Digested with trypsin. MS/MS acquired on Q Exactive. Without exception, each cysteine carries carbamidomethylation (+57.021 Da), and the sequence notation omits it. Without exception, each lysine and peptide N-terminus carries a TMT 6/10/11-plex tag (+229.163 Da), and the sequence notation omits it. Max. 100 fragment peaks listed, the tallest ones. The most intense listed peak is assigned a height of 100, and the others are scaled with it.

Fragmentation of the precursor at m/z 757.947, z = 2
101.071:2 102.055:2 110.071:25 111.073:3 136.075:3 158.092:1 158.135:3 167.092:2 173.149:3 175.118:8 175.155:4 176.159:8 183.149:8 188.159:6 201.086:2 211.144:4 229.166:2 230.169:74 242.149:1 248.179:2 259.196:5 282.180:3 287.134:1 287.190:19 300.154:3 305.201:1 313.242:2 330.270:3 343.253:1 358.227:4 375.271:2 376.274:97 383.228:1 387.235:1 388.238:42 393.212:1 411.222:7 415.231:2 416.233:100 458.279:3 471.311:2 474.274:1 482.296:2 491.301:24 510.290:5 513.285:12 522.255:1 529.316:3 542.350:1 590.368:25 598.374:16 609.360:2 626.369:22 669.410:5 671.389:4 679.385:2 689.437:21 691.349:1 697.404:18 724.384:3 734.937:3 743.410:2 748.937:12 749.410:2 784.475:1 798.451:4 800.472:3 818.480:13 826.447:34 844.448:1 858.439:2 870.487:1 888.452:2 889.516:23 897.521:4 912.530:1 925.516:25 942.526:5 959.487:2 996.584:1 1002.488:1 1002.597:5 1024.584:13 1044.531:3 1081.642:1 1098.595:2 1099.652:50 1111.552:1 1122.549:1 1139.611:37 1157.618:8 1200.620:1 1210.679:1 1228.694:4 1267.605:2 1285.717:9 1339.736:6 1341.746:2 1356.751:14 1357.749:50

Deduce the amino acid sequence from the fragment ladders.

The precursor at m/z 757.947, charge 2+, has a neutral mass of 1513.879 Da.

The y ions, taken from the C-terminus, build up from water plus a proton (19.018):
y1 376.274: +357.256 = K(+229.16)
y2 491.301: +115.027 = D
y3 590.368: +99.067 = V
y4 689.437: +99.069 = V
y5 818.480: +129.043 = E
y6 889.516: +71.036 = A
y7 1002.597: +113.081 = L/I
y8 1099.652: +97.055 = P
y9 1228.694: +129.042 = E
End of the y ladder to MH+: 286.19 = G with the terminal +229.16

b series (read from the N-terminus; start 1.007, a proton):
b1 287.190: +286.183 = G with the terminal +229.16
b2 416.233: +129.043 = E
b3 513.285: +97.052 = P
b4 626.369: +113.084 = L/I
b5 697.404: +71.035 = A
b6 826.447: +129.043 = E
b7 925.516: +99.069 = V
b8 1024.584: +99.068 = V
b9 1139.611: +115.027 = D
Subtracting water and the last b ion from MH+: 357.27 = K(+229.16)

The spectrum is assigned to GEPIAEVVDK, calculated mass 1513.876 Da. The masses do not tell L from I, so that choice is not read from the ladders.

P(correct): 99%
Assigned peaks:
102.055 → immonium E
183.149 → internal PI-CO
201.086 → internal AE
211.144 → internal PI
230.169 → whole tag
259.196 → a1
282.180 → internal PIA
287.190 → b1
300.154 → internal AEV
376.274 → y1
388.238 → a2
411.222 → internal EPIA
416.233 → b2
474.274 → y2-NH3
491.301 → y2
510.290 → internal PIAEV
513.285 → b3
590.368 → y3
598.374 → a4
609.360 → internal PIAEVV
626.369 → b4
669.410 → a5
689.437 → y4
697.404 → b5
748.937 → precursor-H2O^2
798.451 → a6
800.472 → y5-H2O
818.480 → y5
826.447 → b6
889.516 → y6
897.521 → a7
925.516 → b7
996.584 → a8
1002.597 → y7
1024.584 → b8
1081.642 → y8-H2O
1099.652 → y8
1139.611 → b9
1210.679 → y9-H2O
1228.694 → y9